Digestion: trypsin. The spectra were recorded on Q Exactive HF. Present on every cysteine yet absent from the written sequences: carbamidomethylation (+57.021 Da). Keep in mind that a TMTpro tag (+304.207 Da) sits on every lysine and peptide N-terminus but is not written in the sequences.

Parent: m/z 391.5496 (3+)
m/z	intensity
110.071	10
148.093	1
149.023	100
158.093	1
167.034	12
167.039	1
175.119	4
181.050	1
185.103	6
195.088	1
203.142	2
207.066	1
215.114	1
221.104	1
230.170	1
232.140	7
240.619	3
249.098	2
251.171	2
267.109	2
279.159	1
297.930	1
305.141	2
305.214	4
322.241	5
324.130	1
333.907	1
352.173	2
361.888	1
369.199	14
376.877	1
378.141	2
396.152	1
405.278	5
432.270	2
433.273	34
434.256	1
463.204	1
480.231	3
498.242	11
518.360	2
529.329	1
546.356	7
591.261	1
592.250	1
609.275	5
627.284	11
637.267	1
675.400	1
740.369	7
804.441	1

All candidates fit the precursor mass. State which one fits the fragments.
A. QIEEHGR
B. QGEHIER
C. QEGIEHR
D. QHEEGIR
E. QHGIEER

(A)
Tally of matched b and y ions: 11 for A, 3 for B, 3 for C, 3 for D and 3 for E.

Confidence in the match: 99%
Assigned peaks: b1 (433.27); y3 (369.20); y5 (627.28); y4 (498.24); imm. H (110.07); b2 (546.36); y2 (232.14); y6 (740.37); y3++ (185.10); a1 (405.28); y5-H2O (609.28); y1 (175.12); tag ion (305.21); y4-H2O++ (240.62); y4-H2O (480.23); y5-H2O++ (305.14); int EH-H2O (249.10); int EH (267.11); a2 (518.36); int EEH-H2O (378.14); y3-NH3 (352.17); b3 (675.40); b2-NH3 (529.33); y2-NH3 (215.11); int HG (195.09); int EEH (396.15); int EHG (324.13); b4 (804.44); y1-NH3 (158.09)